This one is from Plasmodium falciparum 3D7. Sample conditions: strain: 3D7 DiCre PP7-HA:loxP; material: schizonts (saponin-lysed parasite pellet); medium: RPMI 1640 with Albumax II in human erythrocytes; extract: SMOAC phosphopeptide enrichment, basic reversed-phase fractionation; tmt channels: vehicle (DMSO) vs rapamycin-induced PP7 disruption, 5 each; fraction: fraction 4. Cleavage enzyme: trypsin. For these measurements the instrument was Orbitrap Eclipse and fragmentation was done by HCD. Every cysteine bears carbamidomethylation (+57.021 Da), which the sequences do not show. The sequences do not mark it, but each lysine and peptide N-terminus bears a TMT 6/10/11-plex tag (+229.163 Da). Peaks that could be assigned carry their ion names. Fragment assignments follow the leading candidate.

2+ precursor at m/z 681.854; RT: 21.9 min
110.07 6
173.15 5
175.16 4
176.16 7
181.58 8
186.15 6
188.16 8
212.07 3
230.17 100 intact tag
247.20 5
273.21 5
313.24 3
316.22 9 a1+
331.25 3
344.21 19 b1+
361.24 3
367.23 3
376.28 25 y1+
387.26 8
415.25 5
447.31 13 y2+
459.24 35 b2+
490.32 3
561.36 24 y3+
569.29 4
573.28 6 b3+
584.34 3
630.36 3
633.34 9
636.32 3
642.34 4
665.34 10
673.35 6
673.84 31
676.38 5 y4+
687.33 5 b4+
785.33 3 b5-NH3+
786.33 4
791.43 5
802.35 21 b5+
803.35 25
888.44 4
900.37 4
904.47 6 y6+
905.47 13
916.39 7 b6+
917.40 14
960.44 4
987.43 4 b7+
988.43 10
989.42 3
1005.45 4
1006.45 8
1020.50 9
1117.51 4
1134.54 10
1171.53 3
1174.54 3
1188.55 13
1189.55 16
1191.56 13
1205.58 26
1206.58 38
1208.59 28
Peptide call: NDNNDNAK
Est. probability: 0.99
Lower-ranked matches: nothing close
Mods: only the fixed ones
Molecular formula: C49[13C]8H93N15[15N]2O21
Monoisotopic mass: 1361.6941 Da
Share of listed intensity explained: 40%
Cleavages seen: 7 of 7
From protein: Ubiquitin-like domain-containing protein (PF3D7_0819600, Q8IB31)
Species: Plasmodium falciparum
Precursor neutral mass: 1361.693 Da